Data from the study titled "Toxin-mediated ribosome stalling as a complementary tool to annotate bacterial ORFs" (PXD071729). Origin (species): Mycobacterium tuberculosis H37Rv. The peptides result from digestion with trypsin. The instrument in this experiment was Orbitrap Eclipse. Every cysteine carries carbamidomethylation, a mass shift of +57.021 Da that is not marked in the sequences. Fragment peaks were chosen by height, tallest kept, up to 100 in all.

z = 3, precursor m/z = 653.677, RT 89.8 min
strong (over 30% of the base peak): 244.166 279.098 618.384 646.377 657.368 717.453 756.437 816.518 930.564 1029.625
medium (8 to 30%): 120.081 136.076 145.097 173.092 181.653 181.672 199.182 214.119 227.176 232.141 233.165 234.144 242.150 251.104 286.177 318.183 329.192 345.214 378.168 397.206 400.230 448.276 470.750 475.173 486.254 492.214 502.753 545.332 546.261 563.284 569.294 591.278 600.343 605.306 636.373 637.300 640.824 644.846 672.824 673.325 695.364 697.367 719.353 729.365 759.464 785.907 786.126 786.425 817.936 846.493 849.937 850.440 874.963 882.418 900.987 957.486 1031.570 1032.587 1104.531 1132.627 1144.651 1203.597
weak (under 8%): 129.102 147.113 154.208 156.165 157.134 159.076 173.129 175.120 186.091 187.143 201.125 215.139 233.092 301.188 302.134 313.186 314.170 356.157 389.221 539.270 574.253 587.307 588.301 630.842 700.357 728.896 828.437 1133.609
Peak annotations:
* 175.12 = y1
* 232.14 = y2
* 502.75 = y9++
* 637.30 = y12++
* 672.82 = y13++
* 729.37 = y14++
* 785.91 = y15++
* 849.94 = y17++
* 318.18 = b3
* 389.22 = b4
* 605.31 = y12-CH4SO++
* 640.82 = y13-CH4SO++
* 697.37 = y14-CH4SO++
* 817.94 = y17-CH4SO++
* 233.17 = a2
* 120.08 = imm F
* 673.33 = y13++ iso1
* 850.44 = y17++ iso1
Best hit: FLGALLAGPDGVM(ox)RPTDGR
Confidence: probable, 90%
Other possibilities: none
Modified residues: oxidation on M13
Intensity explained: 17%
Backbone bonds with an ion: 9 of 18
Source protein: Dihydropteroate synthase (folP1, P9WND1)
Position in protein: 215-233
Protein's organism: Mycobacterium tuberculosis
Measured neutral mass: 1958.009 Da
Order not fixed by the main ion series: F1-L2, G8-D10, G11-D17
Likely also present: TAIAETLQTGQSLTSITPK, charge 3, m/z 654.03; its peaks: y1 147.11, b2 173.09, y2 244.17, b3 286.18, y3 345.21, b5 486.25, y5 545.33, b6 587.31, y6 646.38, y7 759.46, y8 846.49, y11 1132.63